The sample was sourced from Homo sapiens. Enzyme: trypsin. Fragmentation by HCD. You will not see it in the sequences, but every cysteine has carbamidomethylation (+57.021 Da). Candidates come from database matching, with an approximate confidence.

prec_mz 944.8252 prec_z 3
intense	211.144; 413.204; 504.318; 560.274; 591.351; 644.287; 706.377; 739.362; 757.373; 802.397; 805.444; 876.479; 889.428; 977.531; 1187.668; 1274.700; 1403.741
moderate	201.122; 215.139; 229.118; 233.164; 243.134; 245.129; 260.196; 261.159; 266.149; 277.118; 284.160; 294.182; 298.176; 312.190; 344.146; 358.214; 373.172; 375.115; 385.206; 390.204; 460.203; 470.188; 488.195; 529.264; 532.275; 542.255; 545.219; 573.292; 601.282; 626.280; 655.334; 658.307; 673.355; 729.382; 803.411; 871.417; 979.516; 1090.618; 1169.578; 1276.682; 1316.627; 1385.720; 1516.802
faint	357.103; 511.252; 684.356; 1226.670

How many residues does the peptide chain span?
27 amino acid residues.

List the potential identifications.
LDDSGIGVPSVEFLESPITAVDSPFLK [firm, 99%]

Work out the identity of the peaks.
201.122 [a2]; 211.144 [PI internal]; 215.139 [IT internal]; 229.118 [b2]; 233.164 [FL-28 internal]; 243.134 [LE internal]; 245.129 [PF internal]; 260.196 [y2]; 261.159 [FL internal]; 266.149 [VPS-18 internal]; 277.118 [EF internal]; 284.160 [VPS internal]; 294.182 [PIT-18 internal]; 298.176 [SPI internal]; 312.190 [PIT internal]; 344.146 [b3]; 358.214 [PFL internal]; 373.172 [DSGI internal]; 375.115 [DDSG internal]; 390.204 [EFL internal]; 413.204 [PSVE internal]; 460.203 [a5]; 470.188 [b5-18]; 488.195 [b5]; 504.318 [y4]; 560.274 [PSVEF internal]; 573.292 [a6]; 591.351 [y5]; 601.282 [b6]; 658.307 [b7]; 673.355 [PSVEFL internal]; 706.377 [y6]; 729.382 [a8]; 739.362 [b8-18]; 757.373 [b8]; 805.444 [y7]; 876.479 [y8]; 977.531 [y9]; 1090.618 [y10]; 1169.578 [b12]; 1187.668 [y11]; 1274.700 [y12]; 1316.627 [b13]; 1385.720 [y13-18]; 1403.741 [y13]

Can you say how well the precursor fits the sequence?
m/z calculated: 944.8233. Resulting error: +2.0 ppm.

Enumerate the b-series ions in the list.
b2, b3, b5, b6, b7, b8, b12 and b13.